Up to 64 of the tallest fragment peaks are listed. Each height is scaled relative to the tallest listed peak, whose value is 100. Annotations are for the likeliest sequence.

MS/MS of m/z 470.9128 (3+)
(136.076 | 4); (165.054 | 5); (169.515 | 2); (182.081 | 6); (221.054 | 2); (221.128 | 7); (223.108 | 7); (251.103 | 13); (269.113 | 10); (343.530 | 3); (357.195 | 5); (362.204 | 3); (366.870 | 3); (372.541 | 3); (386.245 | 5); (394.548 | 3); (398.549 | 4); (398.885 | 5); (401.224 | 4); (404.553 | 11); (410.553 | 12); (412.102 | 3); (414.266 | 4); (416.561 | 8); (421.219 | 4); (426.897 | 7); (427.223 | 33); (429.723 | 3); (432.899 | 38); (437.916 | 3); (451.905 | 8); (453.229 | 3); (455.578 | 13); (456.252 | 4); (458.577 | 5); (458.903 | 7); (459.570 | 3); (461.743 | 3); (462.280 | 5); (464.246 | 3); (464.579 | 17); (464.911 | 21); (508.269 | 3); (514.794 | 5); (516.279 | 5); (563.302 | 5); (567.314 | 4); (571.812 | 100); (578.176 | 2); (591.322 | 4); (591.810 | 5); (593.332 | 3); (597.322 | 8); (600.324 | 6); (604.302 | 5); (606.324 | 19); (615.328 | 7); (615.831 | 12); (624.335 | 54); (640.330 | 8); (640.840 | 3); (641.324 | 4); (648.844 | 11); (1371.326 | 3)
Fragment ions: {"182.081": "y1", "269.113": "y2", "648.844": "y11^2", "432.899": "y11^3", "451.905": "y12^3", "362.204": "b8^2", "571.812": "b11^2", "615.328": "b12^2", "251.103": "y2-H2O", "591.810": "y10-NH3^2", "640.330": "y11-NH3^2", "563.302": "b11-NH3^2", "606.324": "b12-H2O^2", "464.911": "precursor-H2O^3", "136.076": "Imm-Y"}
Plausible peptides:
1. GGPGARARYQKSY, probability 90%
Mass error: +0.1 ppm
Matched intensity: 44%
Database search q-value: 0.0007
Protein match: Small ribosomal subunit protein uS9 (RPS16, P62249)
Taxon: Homo sapiens
Stretches of unproven order: P3-R8, Y9-K11

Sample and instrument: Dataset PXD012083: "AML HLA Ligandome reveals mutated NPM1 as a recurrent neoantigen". The biological source of the sample is Homo sapiens. Protease digestion: not performed. For these spectra the fragmentation method was CID.